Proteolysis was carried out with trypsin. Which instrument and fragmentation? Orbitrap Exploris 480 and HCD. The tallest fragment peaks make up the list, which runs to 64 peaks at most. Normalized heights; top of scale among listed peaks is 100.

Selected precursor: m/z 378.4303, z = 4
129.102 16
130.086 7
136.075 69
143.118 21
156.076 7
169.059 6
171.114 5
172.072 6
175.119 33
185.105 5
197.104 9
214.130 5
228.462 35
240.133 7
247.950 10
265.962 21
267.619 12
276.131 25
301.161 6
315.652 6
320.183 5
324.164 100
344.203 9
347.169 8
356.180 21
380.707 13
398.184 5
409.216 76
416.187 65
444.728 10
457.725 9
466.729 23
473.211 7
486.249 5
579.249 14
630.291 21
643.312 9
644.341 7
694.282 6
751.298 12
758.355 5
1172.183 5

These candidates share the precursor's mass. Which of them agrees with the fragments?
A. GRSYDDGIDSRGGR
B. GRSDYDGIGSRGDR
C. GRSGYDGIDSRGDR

B

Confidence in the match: 99%
Fragment matches: 136.075 immonium Y, 143.118 int(GI-28), 171.114 int(GI), 175.119 y1, 197.104 b2-17, 214.130 b2, 301.161 b3, 315.652 y6-17(2+), 324.164 y6(2+), 347.169 y3, 380.707 y7(2+), 409.216 y8(2+), 416.187 b4, 457.725 y9-18(2+), 466.729 y9(2+), 579.249 b5, 630.291 y6-17, 694.282 b6, 751.298 b7